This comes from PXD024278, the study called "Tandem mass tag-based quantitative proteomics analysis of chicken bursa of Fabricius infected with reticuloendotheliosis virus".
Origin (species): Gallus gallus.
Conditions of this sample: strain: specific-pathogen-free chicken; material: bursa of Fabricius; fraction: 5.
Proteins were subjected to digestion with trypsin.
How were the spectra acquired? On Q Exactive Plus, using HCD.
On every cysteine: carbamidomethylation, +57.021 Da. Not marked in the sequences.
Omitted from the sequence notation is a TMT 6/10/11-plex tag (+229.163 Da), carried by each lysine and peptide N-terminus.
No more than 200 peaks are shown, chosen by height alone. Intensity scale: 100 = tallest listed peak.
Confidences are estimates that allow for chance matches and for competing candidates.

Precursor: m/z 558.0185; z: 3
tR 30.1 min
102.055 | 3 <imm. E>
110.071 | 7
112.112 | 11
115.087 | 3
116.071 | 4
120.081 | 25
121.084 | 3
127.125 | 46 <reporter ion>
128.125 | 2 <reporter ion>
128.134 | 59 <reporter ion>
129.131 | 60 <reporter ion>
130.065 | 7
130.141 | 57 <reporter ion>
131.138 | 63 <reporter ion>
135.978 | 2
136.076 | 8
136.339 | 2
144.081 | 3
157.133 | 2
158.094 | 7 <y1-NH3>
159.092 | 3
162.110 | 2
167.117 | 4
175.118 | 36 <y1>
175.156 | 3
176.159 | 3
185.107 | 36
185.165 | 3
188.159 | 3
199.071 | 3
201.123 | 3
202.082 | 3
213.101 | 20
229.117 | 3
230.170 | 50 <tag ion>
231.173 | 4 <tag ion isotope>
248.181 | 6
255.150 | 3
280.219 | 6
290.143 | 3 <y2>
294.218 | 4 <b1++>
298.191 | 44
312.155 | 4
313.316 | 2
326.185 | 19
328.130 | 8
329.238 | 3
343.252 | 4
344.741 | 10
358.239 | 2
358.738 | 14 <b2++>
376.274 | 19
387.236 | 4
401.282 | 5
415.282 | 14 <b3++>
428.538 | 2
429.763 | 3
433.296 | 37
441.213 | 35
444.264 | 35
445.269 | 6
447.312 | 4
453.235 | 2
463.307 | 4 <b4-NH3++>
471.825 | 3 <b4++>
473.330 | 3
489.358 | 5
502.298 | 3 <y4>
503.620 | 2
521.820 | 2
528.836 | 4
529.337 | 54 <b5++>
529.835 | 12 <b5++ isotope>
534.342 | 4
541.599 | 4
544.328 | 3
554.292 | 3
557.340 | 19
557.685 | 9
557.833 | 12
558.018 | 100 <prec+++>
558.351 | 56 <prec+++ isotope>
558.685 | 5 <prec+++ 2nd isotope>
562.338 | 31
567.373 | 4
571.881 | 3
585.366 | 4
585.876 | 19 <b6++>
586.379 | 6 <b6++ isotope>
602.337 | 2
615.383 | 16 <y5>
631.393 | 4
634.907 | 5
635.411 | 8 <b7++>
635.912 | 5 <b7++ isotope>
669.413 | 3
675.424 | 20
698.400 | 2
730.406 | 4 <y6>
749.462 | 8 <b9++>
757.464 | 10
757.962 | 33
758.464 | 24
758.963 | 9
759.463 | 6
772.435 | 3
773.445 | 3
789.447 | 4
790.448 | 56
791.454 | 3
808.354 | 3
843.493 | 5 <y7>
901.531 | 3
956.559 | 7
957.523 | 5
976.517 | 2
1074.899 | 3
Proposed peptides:
* KEIIDLVLDR (prob. 99%)
Modified residues: only the fixed ones
Theoretical neutral mass: 1671.0337 Da
Matched intensity: 49%
Cleavages seen: 9 of 9
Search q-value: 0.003
Peptide ends: one end was not made by the enzyme